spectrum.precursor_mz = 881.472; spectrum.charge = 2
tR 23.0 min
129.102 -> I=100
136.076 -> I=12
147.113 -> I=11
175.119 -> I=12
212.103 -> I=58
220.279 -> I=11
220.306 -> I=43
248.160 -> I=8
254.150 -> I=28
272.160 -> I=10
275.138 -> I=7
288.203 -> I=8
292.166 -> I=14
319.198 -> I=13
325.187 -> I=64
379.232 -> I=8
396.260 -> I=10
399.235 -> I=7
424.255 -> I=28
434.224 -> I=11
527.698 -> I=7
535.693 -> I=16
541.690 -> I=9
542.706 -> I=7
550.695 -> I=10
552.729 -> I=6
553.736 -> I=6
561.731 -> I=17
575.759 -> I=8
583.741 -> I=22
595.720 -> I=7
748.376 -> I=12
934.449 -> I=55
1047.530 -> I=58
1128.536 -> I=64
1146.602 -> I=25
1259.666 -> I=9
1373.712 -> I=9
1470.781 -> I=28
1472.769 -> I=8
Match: YKPNLVLGENSLDATK, near certain
PTMs: none; Elemental formula: C78H128N20O26; Monoisotopic mass: 1760.9309 Da; Bond coverage: 11 of 15; Protein: Phosphatidylinositol-3-phosphatase SAC1 (SAC1, P32368); Location: 271-286; Organism: Saccharomyces cerevisiae; Neutral mass: 1760.929 Da
Assignments:
129.102 → y1-H2O
136.076 → Y immonium
147.113 → y1
248.160 → y2
275.138 → b2-NH3
292.166 → b2
319.198 → y3
325.187 → internal PNL
424.255 → internal PNLV
434.224 → y4
748.376 → y7
934.449 → y9
1047.530 → y10
1146.602 → y11
1259.666 → y12
1373.712 → y13
1470.781 → y14

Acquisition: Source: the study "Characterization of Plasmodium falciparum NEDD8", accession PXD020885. The origin of the sample is Saccharomyces cerevisiae. Sample conditions: strain: BY4741; material: anti-HA immunoprecipitate of cell lysate; genotype: wild type; treatment: anti-HA immunoprecipitation; medium: YPD; extract: in-gel tryptic digest. Digestion enzyme: trypsin. MS instrument: Q Exactive HF | fragmentation: HCD.